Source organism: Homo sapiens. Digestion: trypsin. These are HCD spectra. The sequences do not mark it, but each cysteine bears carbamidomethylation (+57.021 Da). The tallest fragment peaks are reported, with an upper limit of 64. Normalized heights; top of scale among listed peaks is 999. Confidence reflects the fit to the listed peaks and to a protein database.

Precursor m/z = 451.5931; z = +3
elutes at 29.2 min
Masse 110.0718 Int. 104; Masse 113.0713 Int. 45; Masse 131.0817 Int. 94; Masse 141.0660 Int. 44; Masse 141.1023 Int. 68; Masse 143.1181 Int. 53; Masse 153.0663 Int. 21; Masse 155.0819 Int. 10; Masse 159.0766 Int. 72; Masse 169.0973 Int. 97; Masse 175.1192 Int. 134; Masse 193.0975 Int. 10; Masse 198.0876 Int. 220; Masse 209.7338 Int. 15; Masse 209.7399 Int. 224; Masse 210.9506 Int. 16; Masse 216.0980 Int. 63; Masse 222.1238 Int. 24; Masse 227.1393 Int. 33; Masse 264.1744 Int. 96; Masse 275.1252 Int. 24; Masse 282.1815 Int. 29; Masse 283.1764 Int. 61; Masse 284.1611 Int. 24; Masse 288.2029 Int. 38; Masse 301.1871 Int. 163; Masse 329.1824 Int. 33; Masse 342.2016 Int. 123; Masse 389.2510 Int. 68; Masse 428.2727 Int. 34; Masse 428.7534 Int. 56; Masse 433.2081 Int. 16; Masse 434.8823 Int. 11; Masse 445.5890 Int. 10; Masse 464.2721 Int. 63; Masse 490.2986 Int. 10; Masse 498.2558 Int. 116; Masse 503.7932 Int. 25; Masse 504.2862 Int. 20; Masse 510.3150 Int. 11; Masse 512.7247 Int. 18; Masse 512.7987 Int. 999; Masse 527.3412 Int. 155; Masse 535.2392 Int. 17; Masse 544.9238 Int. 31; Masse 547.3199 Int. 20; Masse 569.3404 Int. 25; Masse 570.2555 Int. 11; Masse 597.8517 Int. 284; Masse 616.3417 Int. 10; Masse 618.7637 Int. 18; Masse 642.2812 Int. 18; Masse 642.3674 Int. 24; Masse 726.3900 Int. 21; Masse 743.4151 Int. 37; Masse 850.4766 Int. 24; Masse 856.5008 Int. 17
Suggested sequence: GTGLPAITDVPRR - 99%
Modifications: none | Calculated monoisotopic mass: 1351.7572 Da | Bond coverage: 10 of 12 | Species: Homo sapiens | Residues whose order the peaks leave open: G1-T2, P11-R12
Peak labels: a2 = 131.08; b2-18 = 141.07; internal PA-28 = 141.10; b2 = 159.08; internal PA = 169.10; y1 = 175.12; b3-18 = 198.09; b3 = 216.10; y4^2+ = 264.17; internal LPA = 282.18; a4 = 301.19; b4 = 329.18; y3 = 428.27; y7^2+ = 428.75; precursor-18^3+ = 445.59; y8^2+ = 464.27; internal PAITD = 498.26; y9-18^2+ = 503.79; y9-17^2+ = 504.29; y4-17 = 510.32; y9^2+ = 512.80; y4 = 527.34; y10^2+ = 569.34; y11^2+ = 597.85; y5 = 642.37; y6-17 = 726.39; y6 = 743.42; y7 = 856.50